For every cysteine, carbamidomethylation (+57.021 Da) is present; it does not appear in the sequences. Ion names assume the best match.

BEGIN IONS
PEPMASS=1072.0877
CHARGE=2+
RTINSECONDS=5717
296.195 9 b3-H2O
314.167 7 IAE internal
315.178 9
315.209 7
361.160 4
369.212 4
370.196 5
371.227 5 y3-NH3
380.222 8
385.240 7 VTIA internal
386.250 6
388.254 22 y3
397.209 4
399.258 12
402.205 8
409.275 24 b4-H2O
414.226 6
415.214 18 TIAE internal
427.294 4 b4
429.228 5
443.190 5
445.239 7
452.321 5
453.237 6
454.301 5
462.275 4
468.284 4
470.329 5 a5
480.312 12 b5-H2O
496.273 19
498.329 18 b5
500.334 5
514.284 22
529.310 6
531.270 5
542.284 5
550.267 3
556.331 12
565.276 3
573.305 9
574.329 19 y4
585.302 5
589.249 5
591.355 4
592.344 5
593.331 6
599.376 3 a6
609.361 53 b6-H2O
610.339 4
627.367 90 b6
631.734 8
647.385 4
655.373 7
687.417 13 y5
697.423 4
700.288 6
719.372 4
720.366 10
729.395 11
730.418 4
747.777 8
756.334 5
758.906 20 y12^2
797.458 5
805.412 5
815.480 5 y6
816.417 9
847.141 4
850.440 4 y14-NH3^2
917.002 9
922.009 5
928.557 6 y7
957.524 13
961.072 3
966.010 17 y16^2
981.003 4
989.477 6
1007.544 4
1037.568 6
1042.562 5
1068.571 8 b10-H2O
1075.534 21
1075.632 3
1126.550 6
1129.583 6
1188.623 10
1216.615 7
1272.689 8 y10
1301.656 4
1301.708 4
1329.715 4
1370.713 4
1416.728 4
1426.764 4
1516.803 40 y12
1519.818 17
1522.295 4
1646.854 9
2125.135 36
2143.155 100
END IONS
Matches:
#1 IVTIAEPFNTELQLWQIK - 99%
Modifications: none
Formula: C101H159N23O28
Calculated mass: 2142.1725 Da
Error: -5.4 ppm
Share of listed intensity explained: 40%
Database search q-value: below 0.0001
Protein match: Glutamyl aminopeptidase (ENPEP, Q32LQ0)
Residues: 893-910
Species: Bos taurus
Precursor neutral mass: 2142.161 Da
Order not fixed by the main ion series: I1-V2, T3-I4, P7-F8, N9-E11, Q16-K18

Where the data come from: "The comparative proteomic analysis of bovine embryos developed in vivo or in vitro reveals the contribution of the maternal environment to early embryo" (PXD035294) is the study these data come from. The specimen is from Bos taurus. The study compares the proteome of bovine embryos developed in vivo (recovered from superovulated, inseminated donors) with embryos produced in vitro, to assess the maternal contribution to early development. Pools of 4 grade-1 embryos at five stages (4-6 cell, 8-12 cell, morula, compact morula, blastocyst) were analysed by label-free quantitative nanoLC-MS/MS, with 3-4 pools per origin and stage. Conditions of this sample: material: pool of 4 embryos; time: blastocyst. Protease: trypsin. Mass spectrometer used: timsTOF.